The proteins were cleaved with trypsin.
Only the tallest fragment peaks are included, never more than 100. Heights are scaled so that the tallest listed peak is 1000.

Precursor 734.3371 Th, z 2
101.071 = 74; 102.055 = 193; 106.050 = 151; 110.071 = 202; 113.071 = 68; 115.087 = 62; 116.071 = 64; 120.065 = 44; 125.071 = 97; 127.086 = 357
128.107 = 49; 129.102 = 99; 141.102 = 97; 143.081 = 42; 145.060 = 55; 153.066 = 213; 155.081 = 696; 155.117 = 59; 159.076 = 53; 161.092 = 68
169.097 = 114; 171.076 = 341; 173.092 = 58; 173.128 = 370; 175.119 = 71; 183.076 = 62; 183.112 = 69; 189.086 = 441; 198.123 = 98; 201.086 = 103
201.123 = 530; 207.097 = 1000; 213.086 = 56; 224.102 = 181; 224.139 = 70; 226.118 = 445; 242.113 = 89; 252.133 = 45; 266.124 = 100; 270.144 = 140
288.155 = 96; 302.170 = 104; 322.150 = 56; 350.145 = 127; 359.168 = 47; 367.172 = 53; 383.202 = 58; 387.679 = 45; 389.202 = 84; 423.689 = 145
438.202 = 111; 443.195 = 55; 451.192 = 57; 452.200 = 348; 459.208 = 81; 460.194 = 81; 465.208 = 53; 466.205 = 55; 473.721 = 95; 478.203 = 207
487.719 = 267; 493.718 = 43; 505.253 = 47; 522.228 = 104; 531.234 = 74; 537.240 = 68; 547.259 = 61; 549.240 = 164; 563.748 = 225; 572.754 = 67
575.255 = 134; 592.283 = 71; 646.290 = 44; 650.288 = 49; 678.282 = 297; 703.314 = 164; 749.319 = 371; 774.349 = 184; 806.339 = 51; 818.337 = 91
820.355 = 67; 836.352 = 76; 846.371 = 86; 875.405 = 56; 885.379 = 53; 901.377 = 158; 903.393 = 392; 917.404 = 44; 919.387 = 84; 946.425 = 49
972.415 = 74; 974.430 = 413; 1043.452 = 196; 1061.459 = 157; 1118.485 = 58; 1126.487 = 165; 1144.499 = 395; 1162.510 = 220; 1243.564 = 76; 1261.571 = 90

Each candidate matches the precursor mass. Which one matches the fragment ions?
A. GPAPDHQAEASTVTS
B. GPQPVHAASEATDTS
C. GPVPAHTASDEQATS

Choose A, GPAPDHQAEASTVTS. The counts of b and y ions that match are 17 for A, 4 for B and 4 for C.

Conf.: 99%
Annotation: immonium Q = 101.071 | immonium E = 102.055 | y1 = 106.050 | immonium H = 110.071 | a2 = 127.086 | internal PA-CO = 141.102 | b2 = 155.081 | internal AS = 159.076 | internal PA = 169.097 | internal AE-CO = 173.092 | internal TV-CO = 173.128 | internal AE-H2O = 183.076 | internal TV-H2O = 183.112 | y2-H2O = 189.086 | a3 = 198.123 | internal AE = 201.086 | internal TV = 201.123 | y2 = 207.097 | internal PD = 213.086 | b3 = 226.118 | internal HQ = 266.124 | y3-H2O = 288.155 | internal TVT = 302.170 | internal PDH = 350.145 | b8++ = 387.679 | y4-H2O = 389.202 | b5 = 438.202 | b9-H2O++ = 443.195 | b9++ = 452.200 | internal HQAE = 466.205 | internal PDHQ = 478.203 | b10++ = 487.719 | b11-H2O++ = 522.228 | b11++ = 531.234 | a6 = 547.259 | internal PDHQA = 549.240 | b12-H2O++ = 572.754 | b6 = 575.255 | internal PAPDHQ = 646.290 | internal PDHQAE = 678.282 | b7 = 703.314 | b8 = 774.349 | y9-H2O = 875.405 | b9-H2O = 885.379 | b9 = 903.393 | b10 = 974.430 | b11-H2O = 1043.452 | b11 = 1061.459 | b12-H2O = 1144.499 | b12 = 1162.510 | b13-H2O = 1243.564 | b13 = 1261.571